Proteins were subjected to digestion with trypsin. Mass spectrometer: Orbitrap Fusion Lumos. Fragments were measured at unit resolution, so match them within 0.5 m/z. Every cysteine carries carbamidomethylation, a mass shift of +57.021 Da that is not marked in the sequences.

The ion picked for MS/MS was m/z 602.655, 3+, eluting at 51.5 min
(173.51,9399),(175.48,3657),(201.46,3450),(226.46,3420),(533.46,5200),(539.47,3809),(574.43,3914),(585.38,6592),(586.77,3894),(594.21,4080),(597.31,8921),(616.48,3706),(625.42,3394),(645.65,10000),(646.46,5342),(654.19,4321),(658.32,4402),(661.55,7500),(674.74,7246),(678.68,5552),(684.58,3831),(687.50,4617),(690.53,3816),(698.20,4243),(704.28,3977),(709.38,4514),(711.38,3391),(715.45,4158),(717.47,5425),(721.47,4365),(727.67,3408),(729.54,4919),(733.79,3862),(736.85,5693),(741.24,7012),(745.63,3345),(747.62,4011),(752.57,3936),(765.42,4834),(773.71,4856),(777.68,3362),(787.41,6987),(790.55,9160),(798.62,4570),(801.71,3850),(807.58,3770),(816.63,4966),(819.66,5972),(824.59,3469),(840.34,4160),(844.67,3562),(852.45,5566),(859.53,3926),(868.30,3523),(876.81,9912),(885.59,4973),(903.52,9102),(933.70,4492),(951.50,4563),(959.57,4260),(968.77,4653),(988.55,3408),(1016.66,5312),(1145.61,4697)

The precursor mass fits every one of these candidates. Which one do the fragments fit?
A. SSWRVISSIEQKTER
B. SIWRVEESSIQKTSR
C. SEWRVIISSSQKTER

Option A, SSWRVISSIEQKTER. Matching b and y ions: 13 for A, 7 for B and 8 for C.

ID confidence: secure, 99%
Assigned peaks:
mz,ion
533.46,y(4)
661.55,y(5)
790.55,y(6)
539.47,y(9)^2
645.65,y(11)^2
616.48,b(5)
729.54,b(6)
1016.66,b(9)
1145.61,b(10)
903.52,y(7) or b(8)